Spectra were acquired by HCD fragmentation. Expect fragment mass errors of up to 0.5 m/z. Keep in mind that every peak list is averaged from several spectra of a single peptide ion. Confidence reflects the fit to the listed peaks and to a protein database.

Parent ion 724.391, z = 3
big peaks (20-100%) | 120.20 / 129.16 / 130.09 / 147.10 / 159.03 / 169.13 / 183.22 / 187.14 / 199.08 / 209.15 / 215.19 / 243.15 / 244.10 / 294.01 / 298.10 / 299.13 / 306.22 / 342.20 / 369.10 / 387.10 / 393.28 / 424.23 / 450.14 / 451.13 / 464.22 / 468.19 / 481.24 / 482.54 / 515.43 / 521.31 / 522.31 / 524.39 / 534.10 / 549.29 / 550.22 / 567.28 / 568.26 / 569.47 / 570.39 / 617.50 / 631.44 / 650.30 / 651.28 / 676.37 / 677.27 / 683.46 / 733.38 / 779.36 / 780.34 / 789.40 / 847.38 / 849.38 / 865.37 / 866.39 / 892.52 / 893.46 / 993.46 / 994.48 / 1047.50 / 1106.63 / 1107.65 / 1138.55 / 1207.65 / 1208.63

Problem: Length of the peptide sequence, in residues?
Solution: 19 residues long.

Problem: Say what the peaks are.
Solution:
mz,ion
147.10,y1
393.28,y3
521.31,y4
650.30,y5
779.36,y6
892.52,y7
993.46,y8
1106.63,y9
1207.65,y10
468.19,b4
567.28,b5
865.37,b8
482.54,b9^2
209.15,b2-NH3
549.29,b5-H2O
733.38,b7-H2O
847.38,b8-H2O
1047.50,b10-H2O
524.39,b10-H2O^2
631.44,b12-H2O^2
120.20,imm(F)
651.28,y5 iso1
780.34,y6 iso1
866.39,b8 iso1
893.46,y7 iso1
994.48,y8 iso1
1107.65,y9 iso1
1208.63,y10 iso1

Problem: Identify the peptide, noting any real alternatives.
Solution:
  QPIEVPSNVTLTLEEQFVK (99%)